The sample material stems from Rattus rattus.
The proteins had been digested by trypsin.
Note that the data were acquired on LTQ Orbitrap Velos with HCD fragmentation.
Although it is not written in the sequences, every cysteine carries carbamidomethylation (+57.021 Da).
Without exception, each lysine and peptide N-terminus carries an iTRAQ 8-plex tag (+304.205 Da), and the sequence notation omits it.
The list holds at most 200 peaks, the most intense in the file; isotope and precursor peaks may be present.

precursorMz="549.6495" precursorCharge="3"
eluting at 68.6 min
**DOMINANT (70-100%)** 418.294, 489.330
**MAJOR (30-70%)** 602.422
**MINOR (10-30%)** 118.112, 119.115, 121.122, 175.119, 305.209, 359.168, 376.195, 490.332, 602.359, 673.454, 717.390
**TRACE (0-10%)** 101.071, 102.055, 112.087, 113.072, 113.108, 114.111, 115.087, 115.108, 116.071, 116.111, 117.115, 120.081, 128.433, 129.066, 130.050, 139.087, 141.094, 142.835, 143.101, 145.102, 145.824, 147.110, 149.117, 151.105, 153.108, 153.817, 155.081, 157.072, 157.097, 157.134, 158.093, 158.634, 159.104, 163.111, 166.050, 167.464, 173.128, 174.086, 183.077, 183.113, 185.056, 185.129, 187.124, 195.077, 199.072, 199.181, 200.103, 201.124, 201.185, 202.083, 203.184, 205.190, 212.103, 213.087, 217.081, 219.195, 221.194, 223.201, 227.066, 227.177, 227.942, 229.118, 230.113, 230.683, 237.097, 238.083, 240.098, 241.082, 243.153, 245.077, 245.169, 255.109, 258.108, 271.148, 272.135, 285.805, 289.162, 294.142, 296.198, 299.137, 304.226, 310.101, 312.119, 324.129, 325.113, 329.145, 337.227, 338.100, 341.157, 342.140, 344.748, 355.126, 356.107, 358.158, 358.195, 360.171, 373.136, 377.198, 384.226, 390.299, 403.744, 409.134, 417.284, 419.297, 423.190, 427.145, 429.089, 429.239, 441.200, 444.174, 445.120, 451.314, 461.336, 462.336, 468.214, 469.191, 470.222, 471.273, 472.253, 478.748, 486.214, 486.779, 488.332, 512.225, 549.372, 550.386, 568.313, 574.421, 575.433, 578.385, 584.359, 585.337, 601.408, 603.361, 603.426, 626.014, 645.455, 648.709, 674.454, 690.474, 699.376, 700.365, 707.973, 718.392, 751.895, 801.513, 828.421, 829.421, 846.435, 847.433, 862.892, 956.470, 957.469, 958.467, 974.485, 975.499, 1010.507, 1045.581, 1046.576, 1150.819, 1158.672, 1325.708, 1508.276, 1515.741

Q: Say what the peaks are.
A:
y_1 +R 175.119
y_2 +N 289.162
y_3 +S 376.195
y_5 +LI 602.359
y_6 +D 717.390
y_7 +E 846.435
y_8 +Q 974.485
b_1 +L 418.294
b_2 +A 489.330
b_3 +L 602.422
b_4 +A 673.454
b_5 +Q 801.513
b_7 +ED 1045.581
b_8 +L 1158.672
y_1-NH3 158.093
y_2-H2O 271.148
y_2-NH3 272.135
y_3-NH3 359.168
y_4-H2O 471.273
y_4-NH3 472.253
y_5-H2O 584.359
y_5-NH3 585.337
y_6-H2O 699.376
y_6-NH3 700.365
y_7-H2O 828.421
y_8-H2O 956.470
y_8-NH3 957.469
y_8-H2O^2 478.748
a_1 390.299
a_2 461.336
a_3 574.421
a_4 645.455
internal AL-CO 157.134
internal IS-CO 173.128
internal SN-CO 174.086
internal IS-H2O 183.113
internal AL 185.129
internal LI-CO 199.181
internal AQ 200.103
internal IS 201.124
internal SN 202.083
internal ED-CO 217.081
internal ED-H2O 227.066
internal LI 227.177
internal DL 229.118
internal QE-CO 230.113
internal QE-H2O 240.098
internal ED 245.077
internal QE 258.108
internal AQE 329.145
internal QED-H2O 355.126
internal EDL 358.158
internal QED 373.136
internal ALAQ 384.226
internal DLIS 429.239
internal AQED 444.174
internal QEDL 486.214
Imm-Q 101.071
Imm-E 102.055
Imm-R-NH3 112.087
cleaved tag 305.209
tag reporter 113.108
tag reporter 114.111
tag reporter 115.108
tag reporter 116.111
tag reporter 117.115
tag reporter 118.112
tag reporter 119.115
tag reporter 121.122
y_3-NH3 isotope 360.171
y_3 isotope 377.198
b_1 isotope 419.297
a_2 isotope 462.336
b_2 isotope 490.332
a_3 isotope 575.433
y_5 isotope 603.361
b_3 isotope 603.426
b_4 isotope 674.454
y_6 isotope 718.392
y_7-H2O isotope 829.421
y_7 isotope 847.433
y_8-NH3 isotope 958.467
y_8 isotope 975.499
b_7 isotope 1046.576

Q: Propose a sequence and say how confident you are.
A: LALAQEDLISNR 99%

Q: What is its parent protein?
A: Early endosome antigen 1 (Eea1, A0A8I6AIN6, Rattus norvegicus), residues 1203 to 1214.

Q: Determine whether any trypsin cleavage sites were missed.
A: None.

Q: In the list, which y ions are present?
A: y1, y2, y3, y5, y6, y7 and y8.